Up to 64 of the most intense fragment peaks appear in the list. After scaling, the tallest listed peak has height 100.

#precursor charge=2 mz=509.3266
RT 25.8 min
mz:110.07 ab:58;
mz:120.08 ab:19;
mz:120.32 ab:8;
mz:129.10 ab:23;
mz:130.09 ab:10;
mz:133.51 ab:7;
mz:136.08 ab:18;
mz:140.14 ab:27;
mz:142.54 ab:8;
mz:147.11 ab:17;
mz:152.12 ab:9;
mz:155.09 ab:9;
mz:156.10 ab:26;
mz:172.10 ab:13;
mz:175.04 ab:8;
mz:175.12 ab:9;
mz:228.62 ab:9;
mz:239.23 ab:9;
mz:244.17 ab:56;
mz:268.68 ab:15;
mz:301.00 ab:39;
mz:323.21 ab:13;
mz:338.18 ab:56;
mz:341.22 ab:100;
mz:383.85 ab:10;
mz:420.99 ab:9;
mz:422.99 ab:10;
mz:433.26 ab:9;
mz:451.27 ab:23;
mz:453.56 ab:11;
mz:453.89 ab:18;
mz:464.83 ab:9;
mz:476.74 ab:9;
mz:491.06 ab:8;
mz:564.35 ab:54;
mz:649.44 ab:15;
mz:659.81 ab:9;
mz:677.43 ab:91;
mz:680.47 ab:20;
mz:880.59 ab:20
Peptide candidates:
  HK[+72.0211]IILPPK 45%
  HK[+72.0211]ILLPPK 40%
Neutral mass: 1016.639 Da
Ions assigned (first sequence):
H immonium 110.07
y1-H2O 129.10
y1-NH3 130.09
y1 147.11
y2 244.17
y3-H2O 323.21
b2 338.18
y3 341.22
b3-H2O 433.26
b3 451.27
b4 564.35
a5 649.44
b5 677.43
y6 680.47
y7 880.59

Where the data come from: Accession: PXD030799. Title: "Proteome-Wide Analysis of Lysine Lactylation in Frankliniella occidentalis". The sample analysed here came from Frankliniella sp. BIOUG14947-G11. Experimental condition: material: whole insect; extract: anti-lactyllysine immunoaffinity enrichment. Digestion enzyme: trypsin. For these measurements the instrument was Q Exactive HF and fragmentation was done by HCD.